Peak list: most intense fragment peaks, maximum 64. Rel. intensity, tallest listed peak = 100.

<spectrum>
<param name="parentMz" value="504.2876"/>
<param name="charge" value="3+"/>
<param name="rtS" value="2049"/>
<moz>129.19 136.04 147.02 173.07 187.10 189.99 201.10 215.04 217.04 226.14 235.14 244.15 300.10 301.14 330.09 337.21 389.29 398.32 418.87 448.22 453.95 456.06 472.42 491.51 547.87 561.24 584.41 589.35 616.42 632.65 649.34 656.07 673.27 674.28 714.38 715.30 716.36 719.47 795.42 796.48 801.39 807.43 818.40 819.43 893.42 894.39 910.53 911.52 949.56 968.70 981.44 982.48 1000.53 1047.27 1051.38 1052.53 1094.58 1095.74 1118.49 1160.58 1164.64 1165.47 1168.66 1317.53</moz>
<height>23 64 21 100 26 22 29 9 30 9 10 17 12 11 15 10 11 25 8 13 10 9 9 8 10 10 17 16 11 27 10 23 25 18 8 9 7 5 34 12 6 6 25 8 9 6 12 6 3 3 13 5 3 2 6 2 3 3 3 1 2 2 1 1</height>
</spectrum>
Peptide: SLSELADPNPKVIK (confidence 99%)
Formula: C67H115N17O22 | Calculated monoisotopic mass: 1509.8403 Da | Mass error: +0.5 ppm | Matched intensity: 41% | Cleavages seen: 8 of 13 | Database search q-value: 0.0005 | Species: Mus musculus | Residues whose order the peaks leave open: S1-L2, S3-E4, P8-N9, K11-I13
Ions assigned:
ion	m/z
a2	173.07
y7	795.42
b2	201.10
y7²⁺ or b8-H2O²⁺	398.32
y12²⁺	656.07
y1	147.02
y4²⁺	244.15
y5	584.41
y9	981.44
y7 iso1	796.48
y8	910.53
y10²⁺	547.87
y8²⁺	456.06
y8-NH3	893.42
y9²⁺	491.51
y8 iso1	911.52
y8-NH3 iso1	894.39
y9 iso1	982.48
y10	1094.58

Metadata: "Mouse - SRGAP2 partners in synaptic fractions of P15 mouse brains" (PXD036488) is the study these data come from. Organism: Mus musculus. Conditions of this sample: strain: Swiss; material: brain synaptic membrane fraction; time: postnatal day 15; extract: co-immunoprecipitation, on-bead tryptic digest. Protease: trypsin. Which instrument and fragmentation? Orbitrap Fusion and HCD. The fragment scans are low resolution (about ±0.5 m/z).